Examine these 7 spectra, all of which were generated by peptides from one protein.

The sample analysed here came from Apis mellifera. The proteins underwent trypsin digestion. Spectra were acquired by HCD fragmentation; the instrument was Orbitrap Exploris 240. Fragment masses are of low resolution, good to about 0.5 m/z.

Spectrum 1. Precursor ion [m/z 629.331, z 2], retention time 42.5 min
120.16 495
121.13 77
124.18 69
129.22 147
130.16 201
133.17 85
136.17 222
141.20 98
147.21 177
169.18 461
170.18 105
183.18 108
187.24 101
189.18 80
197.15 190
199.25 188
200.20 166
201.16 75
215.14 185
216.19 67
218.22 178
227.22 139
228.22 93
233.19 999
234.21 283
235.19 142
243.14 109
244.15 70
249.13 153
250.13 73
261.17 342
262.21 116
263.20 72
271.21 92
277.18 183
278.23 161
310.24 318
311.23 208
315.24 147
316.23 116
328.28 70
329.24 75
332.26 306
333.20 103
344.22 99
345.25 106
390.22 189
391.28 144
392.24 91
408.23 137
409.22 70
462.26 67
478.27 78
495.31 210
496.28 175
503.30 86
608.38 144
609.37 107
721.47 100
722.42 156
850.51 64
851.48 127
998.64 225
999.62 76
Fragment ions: Imm-F 120.16, y1-H2O 129.22, y1-NH3 130.16, Imm-Y 136.17, y1 147.21, y2 218.22, a2 233.19, b2-H2O 243.14, b2 261.17, y3-NH3 315.24, y3 332.26, b3-H2O 390.22, b3 408.23, y4-NH3 478.27, y4 495.31, y5 608.38, y6 721.47, y7 850.51
Proposed peptide: M(ox)LFELLYNAK - 0.99

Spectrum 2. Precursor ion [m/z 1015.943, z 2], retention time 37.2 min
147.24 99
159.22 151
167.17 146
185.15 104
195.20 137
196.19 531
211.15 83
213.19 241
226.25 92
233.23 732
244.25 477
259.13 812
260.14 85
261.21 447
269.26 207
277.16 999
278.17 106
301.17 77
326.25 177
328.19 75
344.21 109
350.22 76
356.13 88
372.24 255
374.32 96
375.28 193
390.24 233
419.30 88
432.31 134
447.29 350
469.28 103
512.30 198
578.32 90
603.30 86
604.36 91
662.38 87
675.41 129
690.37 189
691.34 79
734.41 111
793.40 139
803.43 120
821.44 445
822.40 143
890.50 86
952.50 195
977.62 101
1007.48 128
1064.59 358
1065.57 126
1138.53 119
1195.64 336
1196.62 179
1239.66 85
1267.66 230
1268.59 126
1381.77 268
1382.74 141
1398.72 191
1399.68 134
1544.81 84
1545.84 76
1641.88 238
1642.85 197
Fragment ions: y1 147.24, Imm-W 159.22, y2-H2O 226.25, y2 244.25, b2-H2O 259.13, b2 277.16, b3-H2O 372.24, y3 375.28, b3 390.24, b4-H2O 469.28, y4 512.30, y5 675.41, y6 803.43, y13^2 821.44, y7 890.50, y8 977.62, y9 1064.59, y9 M+1 1065.57, y10 1195.64, y10 M+1 1196.62, y11 1381.77, y11 M+1 1382.74, y12 1544.81, y12 M+1 1545.84, y13 1641.88, y13 M+1 1642.85
Proposed peptide: EM(ox)LPYWMSSSQYHMPK - 0.99

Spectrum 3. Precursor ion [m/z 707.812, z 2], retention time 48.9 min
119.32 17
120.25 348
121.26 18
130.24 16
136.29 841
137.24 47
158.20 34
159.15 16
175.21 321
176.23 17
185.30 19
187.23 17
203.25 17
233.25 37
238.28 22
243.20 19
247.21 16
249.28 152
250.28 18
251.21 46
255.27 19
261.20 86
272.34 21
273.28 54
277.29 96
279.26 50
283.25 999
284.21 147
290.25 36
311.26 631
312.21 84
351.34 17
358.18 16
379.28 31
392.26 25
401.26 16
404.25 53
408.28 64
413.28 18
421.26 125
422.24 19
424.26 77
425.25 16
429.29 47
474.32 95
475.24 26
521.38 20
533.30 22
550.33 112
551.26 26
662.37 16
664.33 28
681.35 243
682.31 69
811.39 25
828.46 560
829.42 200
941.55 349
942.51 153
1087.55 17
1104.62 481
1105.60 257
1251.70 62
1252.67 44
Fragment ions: Imm-F 120.25, y1-NH3 158.20, y1 175.21, y2-H2O 272.34, y2-NH3 273.28, a2 283.25, y2 290.25, b2 311.26, y3-NH3 404.25, y3 421.26, y3 M+1 422.24, b3 474.32, b3 M+1 475.24, y4-NH3 533.30, y4 550.33, y4 M+1 551.26, y5-NH3 664.33, y5 681.35, y5 M+1 682.31, y6-NH3 811.39, y6 828.46, y6 M+1 829.42, y7 941.55, y7 M+1 942.51, y8 1104.62, y8 M+1 1105.60, y9 1251.70, y9 M+1 1252.67
Proposed peptide: YFYLFMEMDR - 0.99

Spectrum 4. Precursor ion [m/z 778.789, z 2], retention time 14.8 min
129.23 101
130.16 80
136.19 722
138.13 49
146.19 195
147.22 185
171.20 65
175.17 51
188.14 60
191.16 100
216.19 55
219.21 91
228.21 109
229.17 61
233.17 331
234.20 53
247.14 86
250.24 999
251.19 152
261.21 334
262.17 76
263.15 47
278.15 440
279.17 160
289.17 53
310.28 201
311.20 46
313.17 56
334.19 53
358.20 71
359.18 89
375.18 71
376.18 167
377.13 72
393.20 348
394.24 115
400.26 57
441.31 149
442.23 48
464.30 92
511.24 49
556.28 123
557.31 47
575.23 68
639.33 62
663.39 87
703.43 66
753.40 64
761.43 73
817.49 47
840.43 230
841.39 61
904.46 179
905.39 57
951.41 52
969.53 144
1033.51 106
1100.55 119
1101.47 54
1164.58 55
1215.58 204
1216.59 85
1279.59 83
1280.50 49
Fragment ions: y1-H2O 129.23, Imm-Y 136.19, y1 147.22, a2 250.24, b2-NH3 261.21, b2 278.15, y2 310.28, b3-H2O 375.18, b3-NH3 376.18, b3 393.20, b3 M+1 394.24, y6-H2O^2 400.26, y3 441.31, y3 M+1 442.23, y4 556.28, y4 M+1 557.31, y5 703.43, y6 817.49, y7 904.46, y7 M+1 905.39, y8 1033.51, y9 1164.58, y10 1279.59, y10 M+1 1280.50
Proposed peptide: NYDMESNM(ox)DMYK - 0.98

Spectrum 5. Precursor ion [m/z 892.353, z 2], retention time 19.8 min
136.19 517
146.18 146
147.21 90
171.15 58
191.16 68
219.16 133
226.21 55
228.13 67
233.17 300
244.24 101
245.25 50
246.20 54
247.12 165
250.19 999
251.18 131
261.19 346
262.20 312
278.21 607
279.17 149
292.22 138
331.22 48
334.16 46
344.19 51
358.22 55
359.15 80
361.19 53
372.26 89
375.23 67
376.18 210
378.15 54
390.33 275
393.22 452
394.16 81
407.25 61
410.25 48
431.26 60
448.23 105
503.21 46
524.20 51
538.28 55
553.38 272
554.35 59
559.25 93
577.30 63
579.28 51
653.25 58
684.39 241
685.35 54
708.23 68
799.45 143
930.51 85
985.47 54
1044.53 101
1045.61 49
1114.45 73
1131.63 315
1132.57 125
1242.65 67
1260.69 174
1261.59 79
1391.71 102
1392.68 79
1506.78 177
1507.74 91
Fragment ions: Imm-Y 136.19, y1 147.21, y2-H2O 244.24, a2 250.19, b2-NH3 261.19, b2 278.21, y3-H2O 372.26, b3-H2O 375.23, b3-NH3 376.18, y3 390.33, b3 393.22, b3 M+1 394.16, b4 524.20, y4 553.38, y4 M+1 554.35, b5 653.25, y5 684.39, y5 M+1 685.35, y6 799.45, y7 930.51, b8 985.47, y8 1044.53, y8 M+1 1045.61, y9-NH3 1114.45, y9 1131.63, y9 M+1 1132.57, y10-H2O 1242.65, y10 1260.69, y10 M+1 1261.59, y11 1391.71, y11 M+1 1392.68, y12 1506.78, y12 M+1 1507.74
Proposed peptide: NYDMESNMDMYKDK - 0.99

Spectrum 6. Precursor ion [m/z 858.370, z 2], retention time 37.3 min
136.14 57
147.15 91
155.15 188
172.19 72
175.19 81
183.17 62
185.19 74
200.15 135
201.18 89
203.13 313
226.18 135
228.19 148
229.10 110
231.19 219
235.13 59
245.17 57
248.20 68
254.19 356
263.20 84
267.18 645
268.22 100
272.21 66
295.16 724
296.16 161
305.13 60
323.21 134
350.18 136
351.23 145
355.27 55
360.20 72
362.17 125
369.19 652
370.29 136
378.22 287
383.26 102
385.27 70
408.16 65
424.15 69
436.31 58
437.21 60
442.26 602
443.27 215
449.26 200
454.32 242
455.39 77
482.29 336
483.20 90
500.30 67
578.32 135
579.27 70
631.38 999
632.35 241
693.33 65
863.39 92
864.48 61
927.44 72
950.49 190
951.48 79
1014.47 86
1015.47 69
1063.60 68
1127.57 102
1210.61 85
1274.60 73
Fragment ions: y1 147.15, y2-NH3 231.19, y2 248.20, a2 267.18, b2 295.16, y3 362.17, b3-H2O 424.15, b3 442.26, b3 M+1 443.27, y4 449.26, y5 578.32, y6 693.33, y8 927.44, y9 1014.47, y9 M+1 1015.47, y10 1127.57, y11 1274.60
Proposed peptide: M(ox)FFFLSSM(ox)DESNTK - 0.99

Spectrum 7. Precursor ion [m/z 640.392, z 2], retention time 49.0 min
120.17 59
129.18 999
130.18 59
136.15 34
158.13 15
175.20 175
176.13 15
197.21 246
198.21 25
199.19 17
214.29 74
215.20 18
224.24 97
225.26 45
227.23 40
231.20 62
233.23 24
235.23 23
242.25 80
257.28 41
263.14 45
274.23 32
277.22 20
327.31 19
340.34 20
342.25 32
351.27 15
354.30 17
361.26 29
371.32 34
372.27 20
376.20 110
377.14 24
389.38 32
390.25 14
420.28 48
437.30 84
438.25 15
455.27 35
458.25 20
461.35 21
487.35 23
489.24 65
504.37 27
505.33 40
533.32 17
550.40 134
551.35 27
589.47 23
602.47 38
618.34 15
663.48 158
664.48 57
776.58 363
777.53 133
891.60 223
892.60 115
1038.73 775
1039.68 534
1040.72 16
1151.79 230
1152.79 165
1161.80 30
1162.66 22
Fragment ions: Imm-F 120.17, Imm-Y 136.15, y1 175.20, a2 214.29, b2-H2O 224.24, b2 242.25, y2-NH3 257.28, y2 274.23, a3 361.26, b3-H2O 371.32, b3 389.38, y3-NH3 420.28, y3 437.30, y3 M+1 438.25, b4-NH3 487.35, b4 504.37, y4 550.40, y4 M+1 551.35, a5 589.47, y5 663.48, y5 M+1 664.48, y6 776.58, y6 M+1 777.53, y7 891.60, y7 M+1 892.60, y8 1038.73, y8 M+1 1039.68, y9 1151.79, y9 M+1 1152.79
Proposed peptide: KIFDLLLYVR - 0.99

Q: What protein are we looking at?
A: Hexamerin 70c (Hex70c, A0A8U1C2Y4).

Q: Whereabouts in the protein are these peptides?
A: KIFDLLLYVR (38-47), NYDMESNMDMYK (62-73), NYDMESNMDMYKDK (62-75), MLFELLYNAK (110-119), EMLPYWMSSSQYHMPK (239-254), YFYLFMEMDR (538-547), MFFFLSSMDESNTK (620-633).

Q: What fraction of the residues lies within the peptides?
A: The protein has 686 residues and they cover 74 of them (11%).